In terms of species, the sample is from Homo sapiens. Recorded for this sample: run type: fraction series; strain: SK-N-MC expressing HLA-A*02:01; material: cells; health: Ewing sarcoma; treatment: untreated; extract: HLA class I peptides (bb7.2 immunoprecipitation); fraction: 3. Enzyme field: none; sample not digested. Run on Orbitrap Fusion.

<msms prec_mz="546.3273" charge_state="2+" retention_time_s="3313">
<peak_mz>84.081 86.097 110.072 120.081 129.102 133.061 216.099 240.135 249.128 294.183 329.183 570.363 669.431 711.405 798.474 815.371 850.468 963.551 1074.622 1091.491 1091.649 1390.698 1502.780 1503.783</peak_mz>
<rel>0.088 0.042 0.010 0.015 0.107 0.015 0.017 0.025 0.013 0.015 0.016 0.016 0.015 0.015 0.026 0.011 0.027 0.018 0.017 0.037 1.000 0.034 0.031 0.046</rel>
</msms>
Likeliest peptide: KLTNIVEKF - fairly high
Modified residues: none
Formula: C51H86N12O14
Calculated mass: 1090.6386 Da
Explained intensity: 76%
Bond coverage: 5 of 8
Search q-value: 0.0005
Protein match: E3 ubiquitin-protein ligase TRIM8 (TRIM8, Q9BZR9)
Organism: Homo sapiens
Labelled peaks:
- 84.081: K-NH3 immonium
- 86.097: L/I immonium
- 120.081: F immonium
- 294.183: y2
- 570.363: b5
- 669.431: b6
- 798.474: b7
- 850.468: y7
- 963.551: y8
- 1091.649: precursor